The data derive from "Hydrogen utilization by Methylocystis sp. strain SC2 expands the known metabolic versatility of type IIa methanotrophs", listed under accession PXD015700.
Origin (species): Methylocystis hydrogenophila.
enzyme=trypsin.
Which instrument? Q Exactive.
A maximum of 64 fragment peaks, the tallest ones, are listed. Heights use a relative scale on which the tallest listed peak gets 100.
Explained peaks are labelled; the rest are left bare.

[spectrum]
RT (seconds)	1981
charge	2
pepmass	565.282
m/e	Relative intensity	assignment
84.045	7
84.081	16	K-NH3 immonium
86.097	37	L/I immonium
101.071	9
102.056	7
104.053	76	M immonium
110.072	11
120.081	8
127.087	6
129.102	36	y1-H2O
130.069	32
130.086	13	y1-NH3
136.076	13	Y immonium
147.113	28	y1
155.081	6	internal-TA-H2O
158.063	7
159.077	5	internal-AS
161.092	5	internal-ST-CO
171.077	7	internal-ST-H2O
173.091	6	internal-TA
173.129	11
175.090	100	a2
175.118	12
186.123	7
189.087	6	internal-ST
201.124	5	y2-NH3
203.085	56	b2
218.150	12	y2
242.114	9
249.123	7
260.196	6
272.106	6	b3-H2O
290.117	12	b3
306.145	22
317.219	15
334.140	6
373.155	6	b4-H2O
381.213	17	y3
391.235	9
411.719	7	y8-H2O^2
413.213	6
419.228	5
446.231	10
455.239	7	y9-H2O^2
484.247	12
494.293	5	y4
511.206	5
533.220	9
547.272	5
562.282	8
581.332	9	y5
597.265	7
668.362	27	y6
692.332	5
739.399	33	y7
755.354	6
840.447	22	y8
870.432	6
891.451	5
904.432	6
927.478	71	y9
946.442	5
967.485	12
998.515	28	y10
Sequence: MASTASSLYAK
Reliability: 0.99
Modified residues: none
Matched intensity: 69%
Backbone bonds with an ion: 10 of 10